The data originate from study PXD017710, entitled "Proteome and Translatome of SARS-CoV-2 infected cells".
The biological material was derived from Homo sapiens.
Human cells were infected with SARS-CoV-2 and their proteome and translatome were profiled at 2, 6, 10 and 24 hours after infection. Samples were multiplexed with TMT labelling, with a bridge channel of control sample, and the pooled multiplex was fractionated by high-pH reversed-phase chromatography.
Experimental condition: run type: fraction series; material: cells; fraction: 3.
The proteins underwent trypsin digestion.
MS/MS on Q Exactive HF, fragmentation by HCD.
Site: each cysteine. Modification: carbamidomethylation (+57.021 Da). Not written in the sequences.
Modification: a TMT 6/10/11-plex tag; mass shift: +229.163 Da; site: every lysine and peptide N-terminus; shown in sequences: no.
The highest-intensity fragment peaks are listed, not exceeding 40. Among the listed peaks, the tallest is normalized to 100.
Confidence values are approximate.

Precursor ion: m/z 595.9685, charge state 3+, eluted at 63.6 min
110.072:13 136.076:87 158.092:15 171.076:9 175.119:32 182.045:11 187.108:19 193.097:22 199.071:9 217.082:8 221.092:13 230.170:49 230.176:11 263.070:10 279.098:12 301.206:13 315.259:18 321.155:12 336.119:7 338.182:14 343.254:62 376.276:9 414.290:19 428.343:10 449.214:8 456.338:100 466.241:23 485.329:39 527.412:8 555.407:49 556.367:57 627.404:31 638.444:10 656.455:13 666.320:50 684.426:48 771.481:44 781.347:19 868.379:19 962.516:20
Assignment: LLVTDM[+15.9949]SDAEQYR (99%)
PTMs: oxidation on M6
Bonds covered: 11 of 12
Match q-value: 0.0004
Source protein: Histone acetyltransferase type B catalytic subunit (HAT1, O14929)
Residues: 337-349
Protein's organism: Homo sapiens
Neutral mass: 1784.884 Da
Peak labels: b2 = 456.338, imm(Y) = 136.076, b1 = 343.254, y5 = 666.320, tag ion = 230.170, b3 = 555.407, b5 = 771.481, y1 = 175.119, y3 = 466.241, y7 = 868.379, y6 = 781.347, a1 = 315.259, y1-NH3 = 158.092, y2 = 338.182, b4 = 656.455, y2-NH3 = 321.155, int. DM[+15.9949] = 263.070, b4-H2O = 638.444, a2 = 428.343, int. TD-H2O = 199.071, y3-NH3 = 449.214, a3 = 527.412, int. TD = 217.082